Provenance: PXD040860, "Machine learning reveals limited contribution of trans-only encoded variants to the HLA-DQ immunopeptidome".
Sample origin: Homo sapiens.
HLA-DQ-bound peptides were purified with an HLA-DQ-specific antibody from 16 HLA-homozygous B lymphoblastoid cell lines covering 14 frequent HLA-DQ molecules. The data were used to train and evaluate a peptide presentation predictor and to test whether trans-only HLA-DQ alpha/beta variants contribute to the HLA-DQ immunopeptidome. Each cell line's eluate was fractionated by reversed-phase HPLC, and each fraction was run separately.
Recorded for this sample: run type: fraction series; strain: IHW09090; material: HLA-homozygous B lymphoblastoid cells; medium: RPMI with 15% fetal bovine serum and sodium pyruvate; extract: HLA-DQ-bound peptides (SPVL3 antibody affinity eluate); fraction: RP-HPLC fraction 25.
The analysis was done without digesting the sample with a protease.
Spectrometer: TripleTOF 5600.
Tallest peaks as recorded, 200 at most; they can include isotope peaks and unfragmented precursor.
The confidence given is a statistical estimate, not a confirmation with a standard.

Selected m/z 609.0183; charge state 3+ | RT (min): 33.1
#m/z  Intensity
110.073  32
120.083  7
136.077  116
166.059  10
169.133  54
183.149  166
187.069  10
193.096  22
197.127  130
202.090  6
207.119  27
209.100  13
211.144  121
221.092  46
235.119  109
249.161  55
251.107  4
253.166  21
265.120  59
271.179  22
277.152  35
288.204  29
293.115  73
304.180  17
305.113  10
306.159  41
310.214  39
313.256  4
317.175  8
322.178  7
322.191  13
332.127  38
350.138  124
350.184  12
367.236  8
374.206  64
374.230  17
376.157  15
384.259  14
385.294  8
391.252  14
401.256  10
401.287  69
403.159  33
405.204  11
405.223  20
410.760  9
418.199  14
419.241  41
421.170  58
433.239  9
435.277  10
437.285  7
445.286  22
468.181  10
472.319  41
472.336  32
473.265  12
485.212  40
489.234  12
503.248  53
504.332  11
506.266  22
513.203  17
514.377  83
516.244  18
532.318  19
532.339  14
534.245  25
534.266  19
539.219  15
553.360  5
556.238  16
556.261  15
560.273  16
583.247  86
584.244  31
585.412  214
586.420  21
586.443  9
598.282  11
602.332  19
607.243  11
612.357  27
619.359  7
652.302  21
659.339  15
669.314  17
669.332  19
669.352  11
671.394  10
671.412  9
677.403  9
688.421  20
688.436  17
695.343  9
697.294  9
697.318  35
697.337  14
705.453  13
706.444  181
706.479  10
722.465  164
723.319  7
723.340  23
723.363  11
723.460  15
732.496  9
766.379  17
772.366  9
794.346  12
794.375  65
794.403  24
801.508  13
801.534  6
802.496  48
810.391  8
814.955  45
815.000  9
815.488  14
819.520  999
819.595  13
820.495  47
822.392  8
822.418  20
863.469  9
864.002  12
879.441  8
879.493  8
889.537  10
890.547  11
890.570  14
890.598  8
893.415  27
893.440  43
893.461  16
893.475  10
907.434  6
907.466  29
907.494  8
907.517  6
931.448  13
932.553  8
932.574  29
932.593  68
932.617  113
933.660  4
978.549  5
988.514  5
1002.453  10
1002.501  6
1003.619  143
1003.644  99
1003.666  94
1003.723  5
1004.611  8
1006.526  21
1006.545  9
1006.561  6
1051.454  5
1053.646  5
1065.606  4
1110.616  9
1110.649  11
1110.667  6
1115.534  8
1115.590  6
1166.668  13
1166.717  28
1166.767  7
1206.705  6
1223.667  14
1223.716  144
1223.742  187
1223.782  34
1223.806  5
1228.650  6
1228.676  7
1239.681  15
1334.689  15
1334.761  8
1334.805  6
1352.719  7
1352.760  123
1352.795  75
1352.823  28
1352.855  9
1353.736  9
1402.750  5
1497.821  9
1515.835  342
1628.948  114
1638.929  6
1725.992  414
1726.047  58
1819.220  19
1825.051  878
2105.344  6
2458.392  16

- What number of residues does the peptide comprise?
  16 residues in total.

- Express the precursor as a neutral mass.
  The m/z less the proton mass (1.00728), all multiplied by 3, is 1824.033 Da.

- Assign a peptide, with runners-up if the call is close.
  VPIYEGYALPHAILRL, very high, 99%

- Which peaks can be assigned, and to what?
  288.204 (y2) | 401.287 (y3) | 514.377 (y4) | 585.412 (y5) | 722.465 (y6) | 819.520 (y7) | 932.593 (y8) | 1003.644 (y9) | 1166.717 (y10) | 1223.716 (y11) | 612.357 (y11++) | 1352.760 (y12) | 1515.835 (y13) | 1628.948 (y14) | 814.955 (y14++) | 1725.992 (y15) | 863.469 (y15++) | 197.127 (b2) | 310.214 (b3) | 473.265 (b4) | 602.332 (b5) | 659.339 (b6) | 822.418 (b7) | 893.440 (b8) | 1006.526 (b9) | 271.179 (y2-NH3) | 384.259 (y3-NH3) | 705.453 (y6-NH3) | 802.496 (y7-NH3) | 1206.705 (y11-NH3) | 1334.761 (y12-H2O) | 1497.821 (y13-H2O) | 988.514 (b9-H2O) | 169.133 (a2) | 445.286 (a4) | 794.403 (a7) | 1825.051 (precursor) | 183.149 (int. PI-CO) | 187.069 (int. EG) | 193.096 (int. GY-CO) | 209.100 (int. HA) | 211.144 (int. PI) | 221.092 (int. GY) | 235.119 (int. PH) | 249.161 (int. IY-CO) | 265.120 (int. YE-CO) | 277.152 (int. IY) | 293.115 (int. YE) | 306.159 (int. PHA) | 322.191 (int. HAI) | 332.127 (int. YEG-H2O) | 350.138 (int. YEG) | 374.206 (int. PIY) | 419.241 (int. ALPH) | 421.170 (int. EGYA) | 435.277 (int. HAIL) | 503.248 (int. PIYE) | 513.203 (int. YEGY) | 532.318 (int. PHAIL) | 560.273 (int. PIYEG) | 688.421 (int. PHAILR) | 723.340 (int. PIYEGY) | 110.073 (immonium H) | 136.077 (immonium Y) | 586.420 (y5 isotope)

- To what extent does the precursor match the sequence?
  Compared with the calculated m/z (609.0172), the error amounts to +1.8 ppm.

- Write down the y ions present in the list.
  y2, y3, y4, y5, y6, y7, y8, y9, y10, y11, y12, y13, y14 and y15.

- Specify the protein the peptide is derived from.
  Actin, cytoplasmic 2 (ACTG1, P63261), residues 163 to 178 (other genes whose proteins hold it: 2).